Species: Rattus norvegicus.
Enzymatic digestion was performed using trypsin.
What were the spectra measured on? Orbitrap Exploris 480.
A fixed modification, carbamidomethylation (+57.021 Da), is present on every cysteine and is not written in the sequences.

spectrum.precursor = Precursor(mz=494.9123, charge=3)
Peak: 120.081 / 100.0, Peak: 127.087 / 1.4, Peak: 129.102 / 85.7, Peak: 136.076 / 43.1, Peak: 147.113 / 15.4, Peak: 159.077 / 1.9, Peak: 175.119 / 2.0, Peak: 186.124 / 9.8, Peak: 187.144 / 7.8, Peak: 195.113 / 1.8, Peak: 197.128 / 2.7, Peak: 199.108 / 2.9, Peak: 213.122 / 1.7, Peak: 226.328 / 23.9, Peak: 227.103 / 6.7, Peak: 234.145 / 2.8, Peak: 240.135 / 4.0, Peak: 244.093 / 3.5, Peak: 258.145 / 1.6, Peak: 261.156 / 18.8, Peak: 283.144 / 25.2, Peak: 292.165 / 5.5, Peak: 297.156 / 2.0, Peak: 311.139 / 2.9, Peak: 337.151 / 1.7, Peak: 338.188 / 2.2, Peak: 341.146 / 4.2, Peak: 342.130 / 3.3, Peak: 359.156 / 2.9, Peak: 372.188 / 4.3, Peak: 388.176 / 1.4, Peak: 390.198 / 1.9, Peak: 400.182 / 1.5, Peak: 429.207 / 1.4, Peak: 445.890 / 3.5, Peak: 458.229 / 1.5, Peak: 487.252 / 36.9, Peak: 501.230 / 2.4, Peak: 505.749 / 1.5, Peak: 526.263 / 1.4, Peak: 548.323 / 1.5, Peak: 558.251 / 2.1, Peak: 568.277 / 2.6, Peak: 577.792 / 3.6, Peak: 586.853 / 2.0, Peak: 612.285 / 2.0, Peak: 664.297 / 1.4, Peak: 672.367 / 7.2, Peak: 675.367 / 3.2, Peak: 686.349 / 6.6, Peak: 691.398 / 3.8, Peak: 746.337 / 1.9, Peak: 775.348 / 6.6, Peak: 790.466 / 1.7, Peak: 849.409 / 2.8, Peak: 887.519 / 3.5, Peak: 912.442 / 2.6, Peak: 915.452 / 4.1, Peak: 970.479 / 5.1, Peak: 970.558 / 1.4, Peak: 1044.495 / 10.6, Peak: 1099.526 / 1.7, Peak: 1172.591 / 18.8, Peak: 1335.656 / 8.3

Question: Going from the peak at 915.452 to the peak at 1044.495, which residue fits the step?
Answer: They sit 129.043 apart, and that matches glutamate (E) (residue mass 129.043).

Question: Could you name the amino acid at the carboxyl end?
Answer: K, lysine.

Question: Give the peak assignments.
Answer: y1 147.113; y2 261.156; y3 390.198; y4 487.252; y6 672.367; y8 915.452; y8^2+ 458.229; y9 1044.495; y10 1172.591; y11 1335.656; y11^3+ 445.890; b2 311.139; b4 568.277; y1-18 129.102; y3-18 372.188; y10-18^2+ 577.792; a2 283.144; int GK 186.124; int PE-28 199.108; int PE 227.103; int KE-18 240.135; int EN 244.093; int KE 258.145; int YK 292.165; int PEN 341.146; int NEGK 429.207; int KENE 501.230; immonium F 120.081; immonium Y 136.076

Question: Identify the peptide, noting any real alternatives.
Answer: FYKENEGKPENK - 0.99